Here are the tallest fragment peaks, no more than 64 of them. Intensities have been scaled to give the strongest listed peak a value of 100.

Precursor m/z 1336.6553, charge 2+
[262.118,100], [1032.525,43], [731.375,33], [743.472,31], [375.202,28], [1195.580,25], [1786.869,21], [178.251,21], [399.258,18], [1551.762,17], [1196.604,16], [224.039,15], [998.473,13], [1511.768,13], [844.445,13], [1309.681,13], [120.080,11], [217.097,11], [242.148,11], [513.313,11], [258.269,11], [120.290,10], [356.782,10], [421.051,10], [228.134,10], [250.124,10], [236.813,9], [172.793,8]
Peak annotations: y6 at 731.38, y7 at 844.45, y9 at 1032.53, y10 at 1195.58, y13 at 1551.76, b2 at 262.12, b3 at 375.20, int. NI at 228.13, int. IQ at 242.15, immonium F at 120.08
Leading candidate: FNIQPTWSFNELYSTINNELNK
ID confidence: strong, 90%
PTMs: none | Elemental formula: C122H178N30O38 | Error: +1.6 ppm | Matched intensity: 54% | Bond coverage: 7 of 21 | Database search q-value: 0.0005 | Precursor neutral mass: 2671.296 Da

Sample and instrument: Recorded for this sample: organism: Saccharomyces cerevisiae. Proteins were digested with trypsin. Peptides were fragmented with HCD.